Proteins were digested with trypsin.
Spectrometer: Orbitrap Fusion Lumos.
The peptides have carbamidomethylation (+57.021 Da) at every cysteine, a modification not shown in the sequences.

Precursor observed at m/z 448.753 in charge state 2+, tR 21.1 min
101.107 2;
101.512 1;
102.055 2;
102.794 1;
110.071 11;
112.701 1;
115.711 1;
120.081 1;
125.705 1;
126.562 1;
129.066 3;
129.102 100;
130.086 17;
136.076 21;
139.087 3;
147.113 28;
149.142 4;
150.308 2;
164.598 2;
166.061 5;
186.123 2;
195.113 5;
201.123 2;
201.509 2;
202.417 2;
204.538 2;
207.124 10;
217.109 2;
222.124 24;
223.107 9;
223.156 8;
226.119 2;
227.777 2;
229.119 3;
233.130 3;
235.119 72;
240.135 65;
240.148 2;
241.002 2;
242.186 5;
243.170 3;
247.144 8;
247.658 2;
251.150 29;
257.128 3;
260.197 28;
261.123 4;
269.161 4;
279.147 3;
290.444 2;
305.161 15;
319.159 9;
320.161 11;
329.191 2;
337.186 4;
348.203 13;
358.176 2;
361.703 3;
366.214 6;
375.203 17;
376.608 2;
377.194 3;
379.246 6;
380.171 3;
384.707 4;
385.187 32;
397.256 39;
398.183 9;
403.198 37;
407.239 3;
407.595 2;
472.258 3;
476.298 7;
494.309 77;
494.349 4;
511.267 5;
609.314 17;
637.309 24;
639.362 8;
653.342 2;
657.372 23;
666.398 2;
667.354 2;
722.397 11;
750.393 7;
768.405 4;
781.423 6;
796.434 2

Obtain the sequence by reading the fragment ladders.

Precursor m/z = 448.753, charge = 2+, neutral mass = 895.491 Da.

y series, reading in from the C-terminus, initial value water plus a proton (19.018):
y1 147.113: +128.095 = K
y2 260.197: +113.084 = L/I
y3 397.256: +137.059 = H
y4 494.309: +97.053 = P
y5 657.372: +163.063 = Y
MH+ minus the last y ion: 239.13 = a gap of unknown composition

Reading from the N-terminal end, the b series starts at a proton (1.007):
b? 240.135: +239.128 = a gap of unknown composition
b? 403.198: +163.063 = Y
b? 637.309: +234.111 = a gap consistent with A + Y, or F + S, or H + P
b? 750.393: +113.084 = L/I
MH+ - H2O - last b ion: 128.10 = K

Putting the steps together: <239.128>YPHLK. This is not a full sequence. Any L could be I.

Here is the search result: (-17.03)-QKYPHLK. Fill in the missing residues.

239.128: (-17.03)-QK, 239.127 by calculation
Calculated mass 895.492 Da; observed 895.491 Da.

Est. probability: 0.99
Fragment annotation: 147.113: y1+ +K; 260.197: y2+ +L; 397.256: y3+ +H; 494.309: y4+ +P; 247.658: y4++; 657.372: y5+ +Y; 329.191: y5++; 240.135: b2+ +(-17.03)-QK; 403.198: b3+ +Y; 637.309: b5+ +PH; 319.159: b5++; 750.393: b6+ +L; 129.102: y1-H2O+; 130.086: y1-NH3+; 242.186: y2-H2O+; 243.170: y2-NH3+; 379.246: y3-H2O+; 476.298: y4-H2O+; 222.124: b2-H2O+; 223.107: b2-NH3+; 385.187: b3-H2O+; 375.203: a3+; 609.314: a5+; 722.397: a6+; 207.124: int(PH-CO); 223.156: int(HL-CO); 233.130: int(YP-CO); 235.119: int(PH); 251.150: int(HL); 261.123: int(YP); 348.203: int(PHL); 398.183: int(YPH); 511.267: int(YPHL); 101.107: imm(K); 110.071: imm(H); 136.076: imm(Y)